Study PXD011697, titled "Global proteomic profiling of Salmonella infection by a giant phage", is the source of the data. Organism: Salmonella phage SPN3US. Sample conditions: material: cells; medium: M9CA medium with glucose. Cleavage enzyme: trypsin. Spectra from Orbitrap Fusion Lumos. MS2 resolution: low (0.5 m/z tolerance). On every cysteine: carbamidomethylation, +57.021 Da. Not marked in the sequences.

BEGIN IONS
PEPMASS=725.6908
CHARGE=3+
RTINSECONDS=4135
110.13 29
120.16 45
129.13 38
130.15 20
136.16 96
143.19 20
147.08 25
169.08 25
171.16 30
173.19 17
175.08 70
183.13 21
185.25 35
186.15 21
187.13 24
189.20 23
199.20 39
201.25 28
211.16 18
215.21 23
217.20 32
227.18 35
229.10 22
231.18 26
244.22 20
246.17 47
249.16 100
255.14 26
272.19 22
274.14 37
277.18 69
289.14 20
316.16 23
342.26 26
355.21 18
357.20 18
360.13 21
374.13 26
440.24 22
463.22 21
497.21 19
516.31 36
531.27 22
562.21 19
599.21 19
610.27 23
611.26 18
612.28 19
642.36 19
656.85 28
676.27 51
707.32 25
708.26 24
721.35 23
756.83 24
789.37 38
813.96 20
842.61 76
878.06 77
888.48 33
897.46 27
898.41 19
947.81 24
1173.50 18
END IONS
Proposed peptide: SEGM[Oxidation]AGNAEAVILREDMLPR
Probability correct: 99%
Mods: oxidation on M4
Precursor error: +2.1 ppm
Bonds covered: 12 of 19
Order taken from the database: S1-E2, A10-E15, M17-L18
Peak identities: 175.08 (y1) | 189.20 (a2) | 217.20 (b2) | 246.17 (a3) | 255.14 (y2-NH3) | 272.19 (y2) | 274.14 (b3) | 316.16 (y5++) | 516.31 (y4) | 531.27 (b6-H2O) | 562.21 (y15+++) | 656.85 (y11++) | 721.35 (y12++) | 756.83 (y13++) | 813.96 (y14++) | 842.61 (y15++) | 878.06 (y16++)